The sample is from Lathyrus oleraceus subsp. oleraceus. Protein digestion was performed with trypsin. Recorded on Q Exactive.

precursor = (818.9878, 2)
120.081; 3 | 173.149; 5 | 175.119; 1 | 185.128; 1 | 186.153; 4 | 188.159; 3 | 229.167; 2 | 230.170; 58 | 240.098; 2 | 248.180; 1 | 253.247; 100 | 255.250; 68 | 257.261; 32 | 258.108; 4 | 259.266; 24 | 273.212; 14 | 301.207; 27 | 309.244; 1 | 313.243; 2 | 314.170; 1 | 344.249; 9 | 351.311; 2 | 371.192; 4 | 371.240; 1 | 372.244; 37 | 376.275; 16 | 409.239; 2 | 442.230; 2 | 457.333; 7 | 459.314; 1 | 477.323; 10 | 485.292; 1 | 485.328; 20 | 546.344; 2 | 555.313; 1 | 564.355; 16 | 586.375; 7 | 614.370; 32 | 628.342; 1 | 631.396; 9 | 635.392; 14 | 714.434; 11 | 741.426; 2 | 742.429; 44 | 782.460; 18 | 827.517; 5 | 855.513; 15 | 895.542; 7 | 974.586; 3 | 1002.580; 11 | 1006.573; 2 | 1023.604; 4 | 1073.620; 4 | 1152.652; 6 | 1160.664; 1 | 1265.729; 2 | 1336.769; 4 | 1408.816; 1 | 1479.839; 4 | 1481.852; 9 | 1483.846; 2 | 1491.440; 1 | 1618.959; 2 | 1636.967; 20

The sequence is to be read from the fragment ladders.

Precursor m/z 818.9878 at 2+ works out to 1635.961 Da neutral mass.

y series, read from the C-terminus, beginning at water plus a proton (19.018):
y1 376.275: +357.257 = K(+229.16)
y2 477.323: +101.048 = T
y3 564.355: +87.032 = S
y4 635.392: +71.037 = A
y5 782.460: +147.068 = F
y6 895.542: +113.082 = L/I
y7 1023.604: +128.062 = Q
y8 1152.652: +129.048 = E
y9 1265.729: +113.077 = L/I
y10 1336.769: +71.040 = A
MH+ minus the last y ion: 300.20 = A with the terminal +229.16

b series from the N-terminal end, starting value H+ (1.007):
b1 301.207: +300.200 = A with the terminal +229.16
b2 372.244: +71.037 = A
b3 485.328: +113.084 = L/I
b4 614.370: +129.042 = E
b5 742.429: +128.059 = Q
b6 855.513: +113.084 = L/I
b7 1002.580: +147.067 = F
b8 1073.620: +71.040 = A
Remaining mass between the last b ion and MH+ - H2O: 545.34 = residues left unassigned

The matched peptide reads (tmt)-AALEQIFASTK(tmt) and has a calculated mass of 1635.960 Da. The ladders do not distinguish L from I.

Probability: 99%
Fragment assignments: 376.275 y1, 477.323 y2, 564.355 y3, 635.392 y4, 782.460 y5, 895.542 y6, 1023.604 y7, 1152.652 y8, 1265.729 y9, 1336.769 y10, 301.207 b1, 372.244 b2, 485.328 b3, 614.370 b4, 742.429 b5, 855.513 b6, 1002.580 b7, 1073.620 b8, 459.314 y2-H2O, 546.344 y3-H2O, 1006.573 y7-NH3, 273.212 a1, 344.249 a2, 457.333 a3, 586.375 a4, 714.434 a5, 827.517 a6, 974.586 a7, 1636.967 precursor, 185.128 internal-AL, 240.098 internal-EQ-H2O, 258.108 internal-EQ, 314.170 internal-ALE, 371.192 internal-LEQ, 442.230 internal-ALEQ, 120.081 immonium F, 230.170 intact tag